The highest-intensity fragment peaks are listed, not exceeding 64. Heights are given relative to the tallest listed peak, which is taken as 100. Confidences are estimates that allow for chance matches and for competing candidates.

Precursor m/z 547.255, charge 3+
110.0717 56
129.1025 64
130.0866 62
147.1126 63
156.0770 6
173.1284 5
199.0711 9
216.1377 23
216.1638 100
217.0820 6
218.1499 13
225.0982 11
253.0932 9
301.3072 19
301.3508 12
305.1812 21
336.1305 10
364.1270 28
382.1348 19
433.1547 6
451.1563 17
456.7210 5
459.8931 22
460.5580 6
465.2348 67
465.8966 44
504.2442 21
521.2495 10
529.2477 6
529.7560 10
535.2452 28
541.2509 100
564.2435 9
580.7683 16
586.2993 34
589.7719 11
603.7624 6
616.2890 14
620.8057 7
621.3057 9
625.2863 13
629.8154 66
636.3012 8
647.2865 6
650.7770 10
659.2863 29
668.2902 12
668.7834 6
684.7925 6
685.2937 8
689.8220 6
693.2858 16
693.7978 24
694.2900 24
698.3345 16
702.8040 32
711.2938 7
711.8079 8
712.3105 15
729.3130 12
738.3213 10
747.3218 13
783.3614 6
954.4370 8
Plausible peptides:
1. EDHSLEHRCVESAK, probability 0.99
Modifications: none
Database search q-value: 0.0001
Source protein: Gamma-aminobutyric acid receptor-associated protein-like 2 (Gabarapl2, P60521)
Location: 7-20
Organism: Mus musculus
Residues whose order the peaks leave open: E1-D2, H7-R8, C9-E11
Fragment assignments:
ion	m/z
imm H	110.0717
y1-H2O	129.1025
y1-NH3	130.0866
y1	147.1126
a2	217.0820
y2	218.1499
int. HS	225.0982
int. DH	253.0932
y3	305.1812
b3-H2O	364.1270
b3	382.1348
b4-H2O	451.1563
y8-NH3^2	456.7210
y8^2	465.2348
y12^3	465.8966
y9^2	529.7560
prec-H2O^3	541.2509
b5-H2O	564.2435
y10^2	586.2993
y11-H2O^2	620.8057
y11-NH3^2	621.3057
y11^2	629.8154
y6	636.3012
b11-H2O^2	659.2863
b11^2	668.2902
b6-H2O	693.2858
b12-H2O^2	702.8040
b6	711.2938
b12^2	711.8079
b13-H2O^2	738.3213
b13^2	747.3218

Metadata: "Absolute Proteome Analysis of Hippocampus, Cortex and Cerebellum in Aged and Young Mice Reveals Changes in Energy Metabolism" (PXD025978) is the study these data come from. organism=Mus musculus. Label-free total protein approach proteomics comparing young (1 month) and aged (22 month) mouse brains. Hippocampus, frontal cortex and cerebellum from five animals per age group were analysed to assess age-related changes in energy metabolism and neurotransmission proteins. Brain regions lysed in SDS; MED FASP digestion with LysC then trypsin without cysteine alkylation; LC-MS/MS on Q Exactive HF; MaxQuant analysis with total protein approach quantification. Conditions of this sample: strain: C57BL/10J; extract: SDS lysate, MED FASP LysC and trypsin digest. Proteolysis was carried out with trypsin. Fragmentation by HCD; spectra measured on Q Exactive HF.